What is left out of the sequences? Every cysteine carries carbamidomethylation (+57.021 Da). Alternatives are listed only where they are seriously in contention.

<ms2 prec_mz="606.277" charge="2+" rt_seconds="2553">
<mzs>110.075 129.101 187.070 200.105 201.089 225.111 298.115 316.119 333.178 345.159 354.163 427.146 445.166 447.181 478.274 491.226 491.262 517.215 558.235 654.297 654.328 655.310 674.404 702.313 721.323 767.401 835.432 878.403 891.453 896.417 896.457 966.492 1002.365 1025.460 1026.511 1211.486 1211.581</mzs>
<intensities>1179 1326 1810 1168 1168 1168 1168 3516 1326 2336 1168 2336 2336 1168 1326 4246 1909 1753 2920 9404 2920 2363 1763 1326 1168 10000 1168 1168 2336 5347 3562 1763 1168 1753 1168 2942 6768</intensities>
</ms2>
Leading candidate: DAEELYSAGEK
Confidence: high, 99%
PTMs: none | Theoretical neutral mass: 1210.5354 Da | Intensity explained: 44% | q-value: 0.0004 | Source protein: Annexin (D915_007003, A0A4E0RZC0) | Location: 766-776 | Measured neutral mass: 1210.539 Da
Peak identities: 767.401 = y7, 654.297 = y6, 896.417 = y8, 316.119 = b3, 558.235 = b5, 427.146 = b4-H2O, 187.070 = b2, 1025.460 = y9, 129.101 = y1-H2O, 333.178 = y3, 878.403 = y8-H2O

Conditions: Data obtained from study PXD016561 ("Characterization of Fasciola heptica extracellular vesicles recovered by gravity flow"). The material is from Fasciola hepatica. Digestion of the proteins employed trypsin.